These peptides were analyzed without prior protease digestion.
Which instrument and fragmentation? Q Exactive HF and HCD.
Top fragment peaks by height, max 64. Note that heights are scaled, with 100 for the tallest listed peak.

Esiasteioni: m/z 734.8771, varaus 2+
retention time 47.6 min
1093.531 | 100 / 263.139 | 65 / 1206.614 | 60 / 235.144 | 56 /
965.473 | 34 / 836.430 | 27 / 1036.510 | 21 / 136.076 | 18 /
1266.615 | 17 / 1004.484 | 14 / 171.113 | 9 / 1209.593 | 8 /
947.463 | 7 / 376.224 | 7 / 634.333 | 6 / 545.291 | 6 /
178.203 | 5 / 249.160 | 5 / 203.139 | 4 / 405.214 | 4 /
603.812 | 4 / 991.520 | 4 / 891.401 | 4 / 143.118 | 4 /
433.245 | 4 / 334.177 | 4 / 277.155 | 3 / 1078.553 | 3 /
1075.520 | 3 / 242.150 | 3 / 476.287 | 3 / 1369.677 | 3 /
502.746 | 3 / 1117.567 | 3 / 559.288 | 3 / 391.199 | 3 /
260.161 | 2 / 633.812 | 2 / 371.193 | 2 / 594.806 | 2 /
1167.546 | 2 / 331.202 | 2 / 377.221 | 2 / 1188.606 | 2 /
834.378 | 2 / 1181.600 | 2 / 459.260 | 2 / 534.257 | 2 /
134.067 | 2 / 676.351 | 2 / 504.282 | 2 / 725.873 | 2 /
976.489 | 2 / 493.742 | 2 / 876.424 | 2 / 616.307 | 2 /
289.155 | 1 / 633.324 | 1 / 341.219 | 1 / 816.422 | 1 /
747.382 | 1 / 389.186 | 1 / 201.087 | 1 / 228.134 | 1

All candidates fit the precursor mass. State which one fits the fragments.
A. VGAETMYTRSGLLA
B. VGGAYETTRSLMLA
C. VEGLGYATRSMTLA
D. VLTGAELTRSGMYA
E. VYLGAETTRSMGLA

Candidate E, VYLGAETTRSMGLA. Matched b and y ions stand at 5 for A, 5 for B, 4 for C, 1 for D and 21 for E.

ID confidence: 0.99
Fragment assignments:
203.139,y2
260.161,y3
391.199,y4
634.333,y6
836.430,y8
965.473,y9
1036.510,y10
1093.531,y11
1206.614,y12
603.812,y12++
1369.677,y13
263.139,b2
376.224,b3
433.245,b4
504.282,b5
633.324,b6
991.520,b9
1078.553,b10
1209.593,b11
1266.615,b12
633.812,b12++
242.150,y3-H2O
947.463,y9-H2O
1075.520,y11-H2O
1188.606,y12-H2O
594.806,y12-H2O++
235.144,a2
476.287,a5
1181.600,a11
725.873,parent-H2O++
143.118,LG-CO internal
171.113,LG internal
201.087,AE internal
249.160,YL-CO internal
277.155,YL internal
334.177,YLG internal
371.193,LGAE internal
389.186,SMGL internal
405.214,YLGA internal
136.076,imm Y